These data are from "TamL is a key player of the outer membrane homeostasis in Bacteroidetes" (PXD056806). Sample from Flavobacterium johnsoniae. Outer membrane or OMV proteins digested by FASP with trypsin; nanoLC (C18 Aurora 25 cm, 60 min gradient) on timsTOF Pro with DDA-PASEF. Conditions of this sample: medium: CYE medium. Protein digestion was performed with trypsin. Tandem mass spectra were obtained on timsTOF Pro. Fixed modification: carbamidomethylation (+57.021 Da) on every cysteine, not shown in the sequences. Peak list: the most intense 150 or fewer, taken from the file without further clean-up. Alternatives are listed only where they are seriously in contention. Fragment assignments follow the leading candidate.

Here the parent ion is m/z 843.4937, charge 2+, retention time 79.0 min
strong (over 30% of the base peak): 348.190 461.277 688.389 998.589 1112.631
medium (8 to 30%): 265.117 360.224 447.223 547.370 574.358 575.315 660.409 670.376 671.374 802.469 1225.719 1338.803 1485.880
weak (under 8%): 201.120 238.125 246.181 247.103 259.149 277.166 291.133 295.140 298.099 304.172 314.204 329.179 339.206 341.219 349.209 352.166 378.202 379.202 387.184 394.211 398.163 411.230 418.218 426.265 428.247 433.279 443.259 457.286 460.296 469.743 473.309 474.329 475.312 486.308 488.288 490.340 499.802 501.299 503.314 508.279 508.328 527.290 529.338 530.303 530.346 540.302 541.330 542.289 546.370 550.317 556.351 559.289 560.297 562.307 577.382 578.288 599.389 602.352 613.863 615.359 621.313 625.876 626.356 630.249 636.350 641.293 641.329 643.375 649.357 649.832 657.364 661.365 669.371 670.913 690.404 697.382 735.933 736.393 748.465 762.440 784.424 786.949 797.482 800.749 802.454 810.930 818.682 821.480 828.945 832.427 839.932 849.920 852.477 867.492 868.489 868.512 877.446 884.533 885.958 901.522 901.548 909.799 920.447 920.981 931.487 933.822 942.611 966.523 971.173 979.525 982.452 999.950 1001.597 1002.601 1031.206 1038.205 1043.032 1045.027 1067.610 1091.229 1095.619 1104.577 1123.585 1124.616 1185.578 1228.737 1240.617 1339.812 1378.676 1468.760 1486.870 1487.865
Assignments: y2 +VK (246.181); y4 +VQ (473.309); y5 +E (602.352); y7 +LS (802.469); y9 +PV (998.589); y9²⁺ (499.802); y10 +N (1112.631); y11 +L (1225.719); y12 +I (1338.803); y13 +F (1485.880); b3 +TVF (348.190); b4 +I (461.277); b5 +L (574.358); b8 +NPV (884.533); y10-NH3 (1095.619); b5-H2O (556.351); b8-NH3 (867.492); b10-NH3 (1067.610); a4 (433.279); a5 (546.370); internal-ILN (341.219); internal-FILN (488.288); y12 13C (1339.812)
Likeliest peptide: TVFILNPVLSEVQVK
Certainty: 99%
PTMs: none
Formula: C79H132N18O22
Monoisotopic mass: 1684.9764 Da
Mass error: -2.1 ppm
Bond coverage: 9 of 14
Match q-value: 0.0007
From protein: Small ribosomal subunit protein bS6 (rpsF, A5FE77)
Taxon: Flavobacterium johnsoniae
Cleavage: one end was not made by the enzyme
Order not shown by the fragments: T1-V2, P7-V8, L9-S10, V12-Q13, V14-K15